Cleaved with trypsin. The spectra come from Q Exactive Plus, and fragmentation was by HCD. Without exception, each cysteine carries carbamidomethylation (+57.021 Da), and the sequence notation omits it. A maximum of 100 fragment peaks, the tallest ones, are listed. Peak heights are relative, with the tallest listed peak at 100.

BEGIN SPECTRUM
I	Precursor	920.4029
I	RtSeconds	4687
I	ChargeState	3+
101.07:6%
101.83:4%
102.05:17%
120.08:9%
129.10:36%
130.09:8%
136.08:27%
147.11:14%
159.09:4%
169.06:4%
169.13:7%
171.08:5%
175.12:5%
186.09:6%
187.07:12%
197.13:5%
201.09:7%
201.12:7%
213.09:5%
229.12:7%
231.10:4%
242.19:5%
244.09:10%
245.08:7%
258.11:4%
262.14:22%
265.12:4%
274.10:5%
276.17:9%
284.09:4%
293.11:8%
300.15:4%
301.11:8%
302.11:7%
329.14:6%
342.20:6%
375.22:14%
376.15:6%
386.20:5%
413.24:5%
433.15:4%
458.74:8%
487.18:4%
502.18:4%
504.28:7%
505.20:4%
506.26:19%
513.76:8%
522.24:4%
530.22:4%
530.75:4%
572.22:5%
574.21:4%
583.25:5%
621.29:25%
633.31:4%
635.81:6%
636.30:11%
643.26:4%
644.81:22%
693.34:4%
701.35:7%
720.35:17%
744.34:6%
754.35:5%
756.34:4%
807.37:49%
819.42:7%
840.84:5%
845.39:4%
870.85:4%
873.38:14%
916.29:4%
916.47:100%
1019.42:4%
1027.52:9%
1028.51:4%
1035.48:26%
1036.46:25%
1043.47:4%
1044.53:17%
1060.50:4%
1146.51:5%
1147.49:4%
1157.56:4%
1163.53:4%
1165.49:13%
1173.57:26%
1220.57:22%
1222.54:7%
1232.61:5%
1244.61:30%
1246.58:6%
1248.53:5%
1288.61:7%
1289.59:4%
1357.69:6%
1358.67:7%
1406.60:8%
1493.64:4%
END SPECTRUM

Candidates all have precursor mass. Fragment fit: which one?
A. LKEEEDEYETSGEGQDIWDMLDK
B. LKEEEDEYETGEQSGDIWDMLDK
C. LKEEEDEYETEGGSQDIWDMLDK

A, sequence LKEEEDEYETSGEGQDIWDMLDK. The b and y ions that match come to 17 for A, 14 for B and 15 for C.

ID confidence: confident, 99%
Fragment ions: Q immonium at 101.07; E immonium at 102.05; y1-H2O at 129.10; y1-NH3 at 130.09; Y immonium at 136.08; y1 at 147.11; W immonium at 159.09; b2 at 242.19; internal GEG at 244.09; y2 at 262.14; internal SGE at 274.10; internal GQD at 301.11; y3 at 375.22; internal WDM at 433.15; y4 at 506.26; internal DIWD at 530.22; b9^2+ at 583.25; y5 at 621.29; b6 at 744.34; y6 at 807.37; a7 at 845.39; b7 at 873.38; b8-NH3 at 1019.42; y8 at 1035.48; b8 at 1036.46; y9-NH3 at 1146.51; b9-H2O at 1147.49; y9 at 1163.53; b9 at 1165.49; y10 at 1220.57; b10-H2O at 1248.53; y12 at 1406.60; y13 at 1493.64